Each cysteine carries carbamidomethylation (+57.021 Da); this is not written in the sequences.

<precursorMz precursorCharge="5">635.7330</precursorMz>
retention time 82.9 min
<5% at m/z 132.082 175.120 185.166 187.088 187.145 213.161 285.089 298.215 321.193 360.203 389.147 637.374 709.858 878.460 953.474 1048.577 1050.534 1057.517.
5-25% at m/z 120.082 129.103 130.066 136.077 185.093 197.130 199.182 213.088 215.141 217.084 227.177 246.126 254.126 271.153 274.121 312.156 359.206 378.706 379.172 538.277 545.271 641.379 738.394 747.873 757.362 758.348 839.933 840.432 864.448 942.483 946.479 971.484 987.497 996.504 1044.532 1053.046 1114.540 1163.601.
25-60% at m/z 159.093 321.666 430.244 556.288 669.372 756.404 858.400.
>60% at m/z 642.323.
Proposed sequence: NRPTSISWDGLDSGKLYTLVLTDPDAPSR
Reliability: 99%
Formula: C139H220N38O47
Precursor mass error: +9.2 ppm
Matched intensity: 79%
Bond coverage: 17 of 28
Observed mass: 3173.629 Da
Residues whose order the peaks leave open: N1-R2, P3-S5, L11-L16, Y17-T18, T22-D23, P27-S28
Interpreted peaks:
642.32: y6
321.67: y6++
430.24: y4
669.37: b6
556.29: b5
159.09: immonium W
756.40: b7
858.40: y8
359.21: y3
545.27: y5
538.28: b5-H2O
136.08: immonium Y
971.48: y9
738.39: b7-H2O
987.50: b18-H2O++
641.38: a6
213.09: int DP
996.50: b18++
271.15: b2
1053.05: b19++
246.13: int SW-CO
274.12: int SW
864.45: b16++
378.71: b7++
215.14: int TL
197.13: int TL-H2O
1044.53: b19-NH3++
185.09: int PS
254.13: b2-NH3
1114.54: b10
217.08: int TD
942.48: b8
213.16: int LV
185.17: int LV-CO
389.15: int SWD
175.12: y1
187.15: int TL-CO
1057.52: b9
953.47: y9-H2O

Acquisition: The analysed material came from Homo sapiens. Recorded for this sample: extract: whole proteome; method: triplex SILAC (light/medium/heavy), basic reversed-phase fractionation, Q Exactive; silac mix: light DMSO, medium lenalidomide 1 uM, heavy lenalidomide 10 uM; fraction: 21. The protein sample was treated with trypsin for digestion. Ions fragmented via HCD.